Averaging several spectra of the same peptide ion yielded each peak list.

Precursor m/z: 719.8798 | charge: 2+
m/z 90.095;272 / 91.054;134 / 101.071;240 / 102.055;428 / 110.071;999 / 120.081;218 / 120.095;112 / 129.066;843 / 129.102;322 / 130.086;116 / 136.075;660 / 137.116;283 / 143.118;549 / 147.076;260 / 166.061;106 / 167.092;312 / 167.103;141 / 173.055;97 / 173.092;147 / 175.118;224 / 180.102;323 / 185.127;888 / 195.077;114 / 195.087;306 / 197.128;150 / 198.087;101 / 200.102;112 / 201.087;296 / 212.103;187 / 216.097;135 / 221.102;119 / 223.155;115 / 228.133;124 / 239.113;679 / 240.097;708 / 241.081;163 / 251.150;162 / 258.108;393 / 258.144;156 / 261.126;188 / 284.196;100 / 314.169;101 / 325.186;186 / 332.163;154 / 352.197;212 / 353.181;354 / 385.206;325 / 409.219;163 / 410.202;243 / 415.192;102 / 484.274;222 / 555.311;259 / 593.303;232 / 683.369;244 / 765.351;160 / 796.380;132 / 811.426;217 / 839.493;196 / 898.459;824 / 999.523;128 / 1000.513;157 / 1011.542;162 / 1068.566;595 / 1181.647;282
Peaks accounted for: y1 (185.127); y2 (314.169); y3 (385.206); y4 (484.274); y5 (555.311); y6 (683.369); y7 (811.426); y8 (898.459); y9 (1011.542); y10 (1068.566); y11 (1181.647); b2 (258.108); b2-H2O (240.097); b2-NH3 (241.081); b3-H2O (353.181); b4-H2O (410.202); a1 (102.055); internal GLS (258.144); internal LGL (284.196); internal SQQA (415.192); imm Q (101.071)
Matches:
1. EQLGLSQQAVAER(+10.01)	firm, 99%
PTMs: a heavy SILAC label on R13
Chemical formula: C53[13C]6H101N15[15N]4O22
Cleavages seen: 11 of 12
Source protein: Cytoskeleton protein RodZ (rodZ, P27434)
Order taken from the database: E1-Q2

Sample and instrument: The sample was prepared from Escherichia coli. Ion dissociation was performed by HCD.